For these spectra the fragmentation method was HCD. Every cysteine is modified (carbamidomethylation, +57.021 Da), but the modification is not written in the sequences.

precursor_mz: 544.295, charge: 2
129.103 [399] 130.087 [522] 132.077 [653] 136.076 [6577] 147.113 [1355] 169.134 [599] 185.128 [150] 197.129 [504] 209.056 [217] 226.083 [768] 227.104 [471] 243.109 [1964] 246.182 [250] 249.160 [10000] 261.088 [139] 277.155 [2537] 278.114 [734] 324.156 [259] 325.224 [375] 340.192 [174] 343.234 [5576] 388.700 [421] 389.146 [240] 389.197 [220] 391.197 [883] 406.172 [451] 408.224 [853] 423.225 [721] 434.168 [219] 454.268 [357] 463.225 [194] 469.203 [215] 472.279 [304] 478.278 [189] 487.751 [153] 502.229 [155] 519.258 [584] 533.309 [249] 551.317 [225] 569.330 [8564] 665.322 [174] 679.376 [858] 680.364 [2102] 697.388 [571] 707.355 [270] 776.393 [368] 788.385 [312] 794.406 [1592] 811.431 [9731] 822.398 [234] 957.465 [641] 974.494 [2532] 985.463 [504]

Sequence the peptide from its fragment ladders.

The precursor m/z of 544.295 at charge 2+ translates to a neutral mass of 1086.575 Da.

Beginning at water plus a proton (19.018), read the y ions from the C-terminus:
y1 147.113: +128.095 = K
y2 246.182: +99.069 = V
y3 343.234: +97.052 = P
y4 472.279: +129.045 = E
y5 569.330: +97.051 = P
y6 697.388: +128.058 = Q
y7 811.431: +114.043 = N
y8 974.494: +163.063 = Y
Delta mass, final y ion to intact peptide (MH+): 113.09 = L/I

b series from the N-terminal end, starting value H+ (1.007):
b2 277.155: +276.148 = a gap consistent with L/I + Y
b3 391.197: +114.042 = N
b4 519.258: +128.061 = Q

With a calculated mass of 1086.571 Da, LYNQPEPVK is the matched peptide. The mass differences alone cannot distinguish L from I.

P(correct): 99%
Annotated peaks:
129.103,y1-18
130.087,y1-17
136.076,Imm-Y
147.113,y1
169.134,int. PV-28
197.129,int. PV
227.104,int. PE
243.109,int. NQ
246.182,y2
249.160,a2
277.155,b2
278.114,int. YN
324.156,int. PEP
325.224,y3-18
340.192,y6-18(2+)
343.234,y3
391.197,b3
406.172,int. YNQ
423.225,int. PEPV
454.268,y4-18
469.203,int. NQPE
472.279,y4
487.751,y8(2+)
502.229,b4-17
519.258,b4
551.317,y5-18
569.330,y5
679.376,y6-18
680.364,y6-17
697.388,y6
794.406,y7-17
811.431,y7
957.465,y8-17
974.494,y8